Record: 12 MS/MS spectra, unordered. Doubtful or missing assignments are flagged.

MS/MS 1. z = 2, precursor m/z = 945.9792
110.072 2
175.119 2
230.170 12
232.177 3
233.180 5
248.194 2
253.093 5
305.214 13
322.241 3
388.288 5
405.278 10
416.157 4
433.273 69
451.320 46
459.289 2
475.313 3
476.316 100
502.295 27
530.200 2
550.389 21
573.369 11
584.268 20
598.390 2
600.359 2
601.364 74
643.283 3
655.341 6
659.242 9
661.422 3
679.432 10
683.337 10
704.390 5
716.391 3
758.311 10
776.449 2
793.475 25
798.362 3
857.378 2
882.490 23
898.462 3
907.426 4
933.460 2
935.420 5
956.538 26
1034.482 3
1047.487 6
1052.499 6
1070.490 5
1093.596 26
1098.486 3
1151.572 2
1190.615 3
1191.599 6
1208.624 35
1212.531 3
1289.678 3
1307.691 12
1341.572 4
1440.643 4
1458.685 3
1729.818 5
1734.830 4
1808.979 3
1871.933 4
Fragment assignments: 451.320 is y1 +K[TMTpro]; 550.389 is y2 +V; 679.432 is y3 +E; 793.475 is y4 +N; 956.538 is y5 +Y; 1093.596 is y6 +H; 1208.624 is y7 +D; 1307.691 is y8 +V; 1458.685 is y9 +C[Trioxidation]; 433.273 is b1 +[TMTpro]-Q; 584.268 is b2 +C[Trioxidation]; 683.337 is b3 +V; 798.362 is b4 +D; 935.420 is b5 +H; 1098.486 is b6 +Y; 1212.531 is b7 +N; 1341.572 is b8 +E; 1440.643 is b9 +V; 661.422 is y3-H2O; 776.449 is y4-NH3; 1190.615 is y7-H2O; 1191.599 is y7-NH3; 1289.678 is y8-H2O; 405.278 is a1; 655.341 is a3; 907.426 is a5; 1070.490 is a6; 253.093 is DH internal; 416.157 is DHY internal; 530.200 is DHYN internal; 110.072 is immonium H; 305.214 is intact tag
Proposed peptides:
#1 [TMTpro]-QC[Trioxidation]VDHYNEVK[TMTpro] (prob. 0.90)
Formula: C68[13C]14H129N17[15N]4O27S
Calculated mass: 1889.9439 Da
Precursor error: -0.0 ppm
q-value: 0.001
Source protein: NADH dehydrogenase [ubiquinone] 1 alpha subcomplex subunit 10, mitochondrial (NDUFA10, O95299)
Protein's organism: Homo sapiens

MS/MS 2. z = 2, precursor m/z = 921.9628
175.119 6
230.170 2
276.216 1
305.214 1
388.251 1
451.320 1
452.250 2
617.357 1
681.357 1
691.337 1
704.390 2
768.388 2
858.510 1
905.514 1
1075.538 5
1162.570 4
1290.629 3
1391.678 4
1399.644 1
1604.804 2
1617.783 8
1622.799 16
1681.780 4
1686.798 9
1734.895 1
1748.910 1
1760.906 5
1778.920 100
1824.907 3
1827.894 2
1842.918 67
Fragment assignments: 175.119 is y1 +R; 691.337 is y7; 1075.538 is y11; 1162.570 is y12 +S; 1290.629 is y13 +Q; 1391.678 is y14 +T; 452.250 is b1 +[TMTpro]-M[Oxidation]; 681.357 is b3 +TQ; 768.388 is b4 +S; 617.357 is b3-CH4SO; 704.390 is b4-CH4SO; 1604.804 is b14-CH4SO; 1842.918 is prec; 305.214 is intact tag
Proposed peptides:
#1 [TMTpro]-M[Oxidation]TQSPSSLSASVGDR (prob. 0.90)
Formula: C68[13C]7H128N20[15N]2O29S
Calculated mass: 1841.9114 Da
Precursor error: -0.2 ppm
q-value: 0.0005

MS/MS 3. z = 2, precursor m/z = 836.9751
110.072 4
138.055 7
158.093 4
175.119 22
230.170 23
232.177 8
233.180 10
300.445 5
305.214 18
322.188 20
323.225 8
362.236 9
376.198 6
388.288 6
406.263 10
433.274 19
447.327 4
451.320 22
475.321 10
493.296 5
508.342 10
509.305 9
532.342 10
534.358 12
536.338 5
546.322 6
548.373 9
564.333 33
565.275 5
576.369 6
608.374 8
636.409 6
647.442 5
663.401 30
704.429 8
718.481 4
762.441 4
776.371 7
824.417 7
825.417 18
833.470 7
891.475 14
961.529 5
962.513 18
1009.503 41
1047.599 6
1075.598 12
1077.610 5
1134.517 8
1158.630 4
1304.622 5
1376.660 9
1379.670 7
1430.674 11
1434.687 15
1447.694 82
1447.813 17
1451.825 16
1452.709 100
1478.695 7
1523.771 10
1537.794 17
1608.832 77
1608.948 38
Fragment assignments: 451.320 is y1 +K[TMTpro]; 433.274 is b1 +[TMTpro]-Q; 532.342 is b2 +V; 891.475 is b5 +TQ[Deamidated]E; 962.513 is b6 +A; 1075.598 is b7 +I; 534.358 is y2-CH4SO; 647.442 is y3-CH4SO; 718.481 is y4-CH4SO; 1077.610 is y7-CH4SO; 1158.630 is b8-CH4SO; 1047.599 is a7; 305.214 is intact tag
Proposed peptides:
#1 [TMTpro]-QVTQ[Deamidated]EAIM[Oxidation]K[TMTpro] (prob. 0.90)
Formula: C60[13C]14H127N13[15N]4O23S
Calculated mass: 1671.9363 Da
Precursor error: -0.4 ppm
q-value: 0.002
Source protein: Isoform 3 of Titin (TTN, Q8WZ42-3)
Protein's organism: Homo sapiens

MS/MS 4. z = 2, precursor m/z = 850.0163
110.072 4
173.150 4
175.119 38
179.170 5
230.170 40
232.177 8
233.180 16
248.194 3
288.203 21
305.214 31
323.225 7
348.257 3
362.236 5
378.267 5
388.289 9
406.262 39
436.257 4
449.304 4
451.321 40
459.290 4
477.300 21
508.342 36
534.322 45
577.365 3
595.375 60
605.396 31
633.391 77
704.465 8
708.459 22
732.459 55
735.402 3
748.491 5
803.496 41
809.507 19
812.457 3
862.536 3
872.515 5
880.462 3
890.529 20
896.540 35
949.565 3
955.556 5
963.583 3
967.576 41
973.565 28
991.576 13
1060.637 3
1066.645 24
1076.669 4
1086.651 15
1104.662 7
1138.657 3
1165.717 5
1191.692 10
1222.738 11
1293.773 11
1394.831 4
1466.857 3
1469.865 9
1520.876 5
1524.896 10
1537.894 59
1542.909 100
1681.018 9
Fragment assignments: 451.321 is y1 +K[TMTpro]; 508.342 is y2 +G; 595.375 is y3 +S; 708.459 is y4 +I; 809.507 is y5 +T; 896.540 is y6 +S; 967.576 is y7 +A; 1066.645 is y8 +V; 1165.717 is y9 +V; 1222.738 is y10 +G; 1293.773 is y11 +A; 406.262 is b1 +[TMTpro]-T; 477.300 is b2 +A; 534.322 is b3 +G; 633.391 is b4 +V; 732.459 is b5 +V; 803.496 is b6 +A; 890.529 is b7 +S; 991.576 is b8 +T; 1104.662 is b9 +I; 1191.692 is b10 +S; 577.365 is y3-H2O; 949.565 is y7-H2O; 459.290 is b2-H2O; 872.515 is b7-H2O; 973.565 is b8-H2O; 1086.651 is b9-H2O; 378.267 is a1; 449.304 is a2; 605.396 is a4; 704.465 is a5; 862.536 is a7; 963.583 is a8; 1076.669 is a9; 305.214 is intact tag
Proposed peptides:
#1 [TMTpro]-TAGVVASTISGK[TMTpro] (prob. 0.99)
Formula: C62[13C]14H133N15[15N]4O23
Calculated mass: 1698.0173 Da
Precursor error: +0.5 ppm
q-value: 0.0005
Source protein: Huntingtin-interacting protein 1 (HIP1, O00291)
Protein's organism: Homo sapiens

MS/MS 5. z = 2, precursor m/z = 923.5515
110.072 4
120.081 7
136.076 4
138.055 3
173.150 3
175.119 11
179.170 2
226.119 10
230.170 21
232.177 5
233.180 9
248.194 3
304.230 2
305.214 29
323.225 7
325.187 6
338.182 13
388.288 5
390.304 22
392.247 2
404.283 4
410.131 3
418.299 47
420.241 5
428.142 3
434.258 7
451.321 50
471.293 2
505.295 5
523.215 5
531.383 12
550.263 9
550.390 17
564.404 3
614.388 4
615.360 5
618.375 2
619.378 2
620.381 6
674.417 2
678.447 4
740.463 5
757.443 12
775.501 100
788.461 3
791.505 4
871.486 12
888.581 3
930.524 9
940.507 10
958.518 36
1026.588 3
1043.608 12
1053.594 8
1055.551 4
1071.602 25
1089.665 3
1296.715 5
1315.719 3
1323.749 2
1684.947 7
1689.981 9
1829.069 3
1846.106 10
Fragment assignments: 451.321 is y1 +K[TMTpro]; 550.390 is y2 +V; 678.447 is y3 +Q; 775.501 is y4 +P; 888.581 is y5 +I; 1089.665 is y7 +NS; 1315.719 is y9 +ED[Dehydrated]; 418.299 is b1 +[TMTpro]-I; 531.383 is b2 +L; 757.443 is b4 +ED[Dehydrated]; 871.486 is b5 +N; 958.518 is b6 +S; 1071.602 is b7 +I; 1296.715 is b9 +PQ; 940.507 is b6-H2O; 1053.594 is b7-H2O; 390.304 is a1; 930.524 is a6; 1043.608 is a7; 1846.106 is prec; 226.119 is PQ internal; 325.187 is PQV internal; 428.142 is ED[Dehydrated]NS internal; 305.214 is intact tag
Proposed peptides:
#1 [TMTpro]-ILED[Dehydrated]NSIPQVK[TMTpro] (prob. 0.50)
#2 [TMTpro]-ILE[Dehydrated]DNSIPQVK[TMTpro] (prob. 0.40)
These differ only in where the modification sits.
Source protein: Pyruvate dehydrogenase E1 component subunit beta, mitochondrial (PDHB, P11177)
Protein's organism: Homo sapiens

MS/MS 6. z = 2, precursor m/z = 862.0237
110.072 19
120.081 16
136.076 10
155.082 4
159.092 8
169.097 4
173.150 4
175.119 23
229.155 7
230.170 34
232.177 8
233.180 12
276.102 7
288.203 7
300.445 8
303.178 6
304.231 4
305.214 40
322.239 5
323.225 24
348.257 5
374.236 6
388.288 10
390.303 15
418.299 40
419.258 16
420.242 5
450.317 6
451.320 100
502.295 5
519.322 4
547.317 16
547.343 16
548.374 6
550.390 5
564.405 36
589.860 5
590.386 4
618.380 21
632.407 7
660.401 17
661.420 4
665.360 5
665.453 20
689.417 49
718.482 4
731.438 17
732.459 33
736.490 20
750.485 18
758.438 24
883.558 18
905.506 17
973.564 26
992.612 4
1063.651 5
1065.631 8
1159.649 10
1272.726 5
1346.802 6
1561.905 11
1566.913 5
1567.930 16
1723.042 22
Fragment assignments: 451.320 is y1 +K[TMTpro]; 564.405 is y2 +L; 750.485 is y3 +W; 992.612 is y5 +EL; 1063.651 is y6 +A; 419.258 is b1 +[TMTpro]-N; 547.317 is b2 +Q; 660.401 is b3 +L; 731.438 is b4 +A; 973.564 is b6 +EL; 1159.649 is b7 +W; 1272.726 is b8 +L; 519.322 is a2; 632.407 is a3; 1723.042 is prec; 159.092 is immonium W; 305.214 is intact tag
Proposed peptides:
#1 [TMTpro]-NQLAELWLK[TMTpro] (prob. 0.99)
Formula: C68[13C]14H133N15[15N]4O20
Calculated mass: 1722.0325 Da
Precursor error: +0.2 ppm
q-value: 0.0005
Source protein: Myoferlin (MYOF, Q9NZM1)
Protein's organism: Homo sapiens

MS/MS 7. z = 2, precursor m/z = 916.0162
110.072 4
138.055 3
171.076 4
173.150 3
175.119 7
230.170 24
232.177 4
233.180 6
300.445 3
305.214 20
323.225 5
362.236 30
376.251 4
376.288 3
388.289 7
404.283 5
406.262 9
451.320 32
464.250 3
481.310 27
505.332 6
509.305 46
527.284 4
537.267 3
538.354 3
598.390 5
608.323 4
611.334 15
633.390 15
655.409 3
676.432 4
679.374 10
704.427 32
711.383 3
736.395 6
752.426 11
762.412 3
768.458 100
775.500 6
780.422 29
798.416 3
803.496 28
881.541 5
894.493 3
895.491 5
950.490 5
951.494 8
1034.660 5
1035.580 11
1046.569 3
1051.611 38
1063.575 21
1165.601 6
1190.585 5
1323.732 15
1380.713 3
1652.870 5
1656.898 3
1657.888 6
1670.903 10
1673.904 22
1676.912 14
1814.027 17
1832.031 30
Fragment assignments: 451.320 is y1 +K[TMTpro]; 598.390 is y2 +F; 655.409 is y3 +G; 768.458 is y4 +P[Oxidation]; 881.541 is y5 +L; 1051.611 is y7 +P[Oxidation]G; 362.236 is b1 +[TMTpro]-G; 509.305 is b2 +F; 679.374 is b4 +P[Oxidation]G; 780.422 is b5 +T; 950.490 is b7 +P[Oxidation]G; 1063.575 is b8 +L; 1380.713 is b11 +P[Oxidation]GF; 762.412 is b5-H2O; 481.310 is a2; 752.426 is a5; 1035.580 is a8; 171.076 is P[Oxidation]G internal; 305.214 is intact tag
Proposed peptides:
#1 [TMTpro]-GFP[Oxidation]GTP[Oxidation]GLP[Oxidation]GFK[TMTpro] (prob. 0.75)

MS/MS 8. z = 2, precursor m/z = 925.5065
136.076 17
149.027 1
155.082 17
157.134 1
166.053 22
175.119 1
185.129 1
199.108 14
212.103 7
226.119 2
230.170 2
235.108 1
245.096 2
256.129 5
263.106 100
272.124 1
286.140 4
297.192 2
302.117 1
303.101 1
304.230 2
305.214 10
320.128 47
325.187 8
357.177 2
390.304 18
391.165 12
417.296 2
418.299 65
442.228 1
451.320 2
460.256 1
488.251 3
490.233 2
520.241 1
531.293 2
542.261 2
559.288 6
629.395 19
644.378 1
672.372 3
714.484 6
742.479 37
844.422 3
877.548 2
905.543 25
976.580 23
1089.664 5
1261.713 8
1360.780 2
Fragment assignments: 166.053 is y1 +M[Oxidation]; 263.106 is y2 +P; 320.128 is y3 +G; 391.165 is y4 +A; 490.233 is y5 +V; 418.299 is b1 +[TMTpro]-I; 629.395 is b3 +PN; 742.479 is b4 +I; 905.543 is b5 +Y; 976.580 is b6 +A; 1089.664 is b7 +I; 1261.713 is b9 +GD; 1360.780 is b10 +V; 199.108 is y2-CH4SO; 245.096 is y2-H2O; 256.129 is y3-CH4SO; 302.117 is y3-H2O; 390.304 is a1; 714.484 is a4; 877.548 is a5; 155.082 is GP internal; 157.134 is AI-CO internal; 185.129 is AI internal; 212.103 is PN internal; 226.119 is AGP internal; 235.108 is YA internal; 272.124 is GDV internal; 286.140 is IGD internal; 325.187 is PNI internal; 357.177 is AIGD internal; 488.251 is PNIY internal; 559.288 is PNIYA internal; 672.372 is PNIYAI internal; 136.076 is immonium Y; 305.214 is intact tag
Proposed peptides:
#1 [TMTpro]-IPNIYAIGDVVAGPM[Oxidation] (prob. 0.99)
Formula: C78[13C]7H137N17[15N]2O24S
Calculated mass: 1848.9980 Da
Precursor error: +0.2 ppm
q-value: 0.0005
Source protein: Dihydrolipoyl dehydrogenase, mitochondrial (DLD, P09622)
Protein's organism: Homo sapiens

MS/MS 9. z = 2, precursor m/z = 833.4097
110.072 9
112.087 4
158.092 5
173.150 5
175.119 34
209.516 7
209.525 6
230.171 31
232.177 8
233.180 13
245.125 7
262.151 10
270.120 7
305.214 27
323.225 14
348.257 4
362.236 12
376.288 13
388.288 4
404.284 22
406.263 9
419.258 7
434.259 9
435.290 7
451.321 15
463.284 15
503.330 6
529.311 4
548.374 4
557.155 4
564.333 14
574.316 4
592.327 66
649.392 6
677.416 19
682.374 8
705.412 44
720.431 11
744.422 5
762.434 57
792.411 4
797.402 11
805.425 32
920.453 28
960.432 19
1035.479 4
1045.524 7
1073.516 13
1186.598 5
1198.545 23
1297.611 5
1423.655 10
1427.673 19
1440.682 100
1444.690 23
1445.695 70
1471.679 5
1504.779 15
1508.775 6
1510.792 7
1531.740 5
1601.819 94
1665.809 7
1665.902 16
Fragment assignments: 175.119 is y1 +R; 262.151 is y2 +S; 404.284 is b1 +[TMTpro]-V; 682.374 is b3 +YD; 797.402 is b4 +D; 960.432 is b5 +M[Dioxidation]; 1073.516 is b6 +I; 1186.598 is b7 +L; 158.092 is y1-NH3; 245.125 is y2-NH3; 529.311 is y5-CH4SO; 805.425 is y7-CH4SO; 920.453 is y8-CH4SO; 1035.479 is y9-CH4SO; 1198.545 is y10-CH4SO; 376.288 is a1; 1045.524 is a6; 1665.809 is prec; 112.087 is immonium R-NH3; 305.214 is intact tag
Proposed peptides:
#1 [TMTpro]-VYDDM[Dioxidation]ILAM[Oxidation]SR (prob. 0.40)

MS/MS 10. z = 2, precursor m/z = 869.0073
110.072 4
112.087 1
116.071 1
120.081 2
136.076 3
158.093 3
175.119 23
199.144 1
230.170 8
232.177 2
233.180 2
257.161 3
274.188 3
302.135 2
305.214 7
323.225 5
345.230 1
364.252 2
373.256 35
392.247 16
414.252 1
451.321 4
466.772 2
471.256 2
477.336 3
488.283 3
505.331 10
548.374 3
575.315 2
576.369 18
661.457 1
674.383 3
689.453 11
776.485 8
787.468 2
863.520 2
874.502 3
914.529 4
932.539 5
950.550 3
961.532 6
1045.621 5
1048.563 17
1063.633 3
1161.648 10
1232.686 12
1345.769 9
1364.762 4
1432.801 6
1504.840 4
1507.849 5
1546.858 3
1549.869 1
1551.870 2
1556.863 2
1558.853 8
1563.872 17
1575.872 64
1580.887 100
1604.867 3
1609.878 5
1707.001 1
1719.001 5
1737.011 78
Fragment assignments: 175.119 is y1 +R; 274.188 is y2 +V; 373.256 is y3 +V; 488.283 is y4 +D; 575.315 is y5 +S; 674.383 is y6 +V; 787.468 is y7 +L; 874.502 is y8 +S; 961.532 is y9 +S; 1048.563 is y10 +S; 1161.648 is y11 +I; 1232.686 is y12 +A; 1345.769 is y13 +L; 392.247 is b1 +[TMTpro]-S; 505.331 is b2 +L; 576.369 is b3 +A; 689.453 is b4 +I; 776.485 is b5 +S; 863.520 is b6 +S; 950.550 is b7 +S; 1063.633 is b8 +L; 1364.762 is b11 +VSD; 158.093 is y1-NH3; 257.161 is y2-NH3; 471.256 is y4-NH3; 932.539 is b7-H2O; 1045.621 is b8-H2O; 364.252 is a1; 477.336 is a2; 548.374 is a3; 661.457 is a4; 1737.011 is prec; 302.135 is VSD internal; 112.087 is immonium R-NH3; 305.214 is intact tag
Proposed peptides:
#1 [TMTpro]-SLAISSSLVSDVVR (prob. 0.99)
Formula: C69[13C]7H134N18[15N]2O25
Calculated mass: 1736.0005 Da
Precursor error: -0.2 ppm
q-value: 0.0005
Source protein: Muscular LMNA-interacting protein (MLIP, Q5VWP3)
Protein's organism: Homo sapiens

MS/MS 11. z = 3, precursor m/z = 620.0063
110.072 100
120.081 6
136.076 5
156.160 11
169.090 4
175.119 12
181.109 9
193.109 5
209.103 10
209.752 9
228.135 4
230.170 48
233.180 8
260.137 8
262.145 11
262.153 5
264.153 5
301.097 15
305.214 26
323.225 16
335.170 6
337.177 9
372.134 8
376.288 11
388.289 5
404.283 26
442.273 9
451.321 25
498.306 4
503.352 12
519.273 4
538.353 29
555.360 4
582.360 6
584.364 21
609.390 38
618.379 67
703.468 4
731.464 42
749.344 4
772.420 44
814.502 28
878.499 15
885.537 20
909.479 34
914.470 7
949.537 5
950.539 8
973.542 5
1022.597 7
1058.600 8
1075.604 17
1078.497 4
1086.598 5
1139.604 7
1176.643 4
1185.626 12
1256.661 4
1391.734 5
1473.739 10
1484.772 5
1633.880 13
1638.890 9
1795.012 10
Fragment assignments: 451.321 is y1 +K[TMTpro]; 538.353 is y2 +S; 609.390 is y3 +A; 772.420 is y4 +M[Dioxidation]; 909.479 is y5 +H; 404.283 is b1 +[TMTpro]-V; 503.352 is b2 +V; 618.379 is b3 +D; 731.464 is b4 +L; 878.499 is b5 +M[Oxidation]; 949.537 is b6 +A; 1086.598 is b7 +H; 1176.643 is y8-CH4SO; 814.502 is b5-CH4SO; 885.537 is b6-CH4SO; 1022.597 is b7-CH4SO; 1185.626 is b8-CH4SO; 1256.661 is b9-CH4SO; 376.288 is a1; 703.468 is a4; 1058.600 is a7; 181.109 is AH-CO internal; 209.103 is AH internal; 301.097 is HM[Dioxidation] internal; 372.134 is AHM[Dioxidation] internal; 110.072 is immonium H; 305.214 is intact tag
Proposed peptides:
#1 [TMTpro]-VVDLM[Oxidation]AHM[Dioxidation]ASK[TMTpro] (prob. 0.90)
Formula: C67[13C]14H138N16[15N]4O24S2
Calculated mass: 1856.9985 Da
Precursor error: -0.8 ppm
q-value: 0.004
Source protein: Glyceraldehyde-3-phosphate dehydrogenase (GAPDH, P04406)
Protein's organism: Homo sapiens

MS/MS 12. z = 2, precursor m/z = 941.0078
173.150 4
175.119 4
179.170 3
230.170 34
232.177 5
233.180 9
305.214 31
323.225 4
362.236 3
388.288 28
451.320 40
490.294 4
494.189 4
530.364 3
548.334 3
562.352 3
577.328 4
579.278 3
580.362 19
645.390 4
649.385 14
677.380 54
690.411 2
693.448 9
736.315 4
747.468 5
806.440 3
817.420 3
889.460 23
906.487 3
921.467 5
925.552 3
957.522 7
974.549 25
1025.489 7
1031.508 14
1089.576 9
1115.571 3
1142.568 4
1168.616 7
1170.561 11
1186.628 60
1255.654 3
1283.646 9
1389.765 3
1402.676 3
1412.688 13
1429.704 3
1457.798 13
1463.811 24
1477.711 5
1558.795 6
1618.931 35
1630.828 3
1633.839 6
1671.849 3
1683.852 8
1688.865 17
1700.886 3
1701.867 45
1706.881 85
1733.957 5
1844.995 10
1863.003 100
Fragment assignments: none
Proposed peptides: unknown

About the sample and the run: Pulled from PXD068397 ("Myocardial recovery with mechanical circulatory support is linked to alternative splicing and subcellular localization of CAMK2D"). The sample was sourced from Homo sapiens. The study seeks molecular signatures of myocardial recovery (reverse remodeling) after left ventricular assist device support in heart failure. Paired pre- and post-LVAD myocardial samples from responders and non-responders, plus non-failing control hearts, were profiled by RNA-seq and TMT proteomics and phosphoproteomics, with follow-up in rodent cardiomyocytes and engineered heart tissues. Protease for the digest: trypsin. Measured on Q Exactive HF-X. Multiply charged fragments may be listed at their singly charged m/z, since the data were charge-deconvoluted.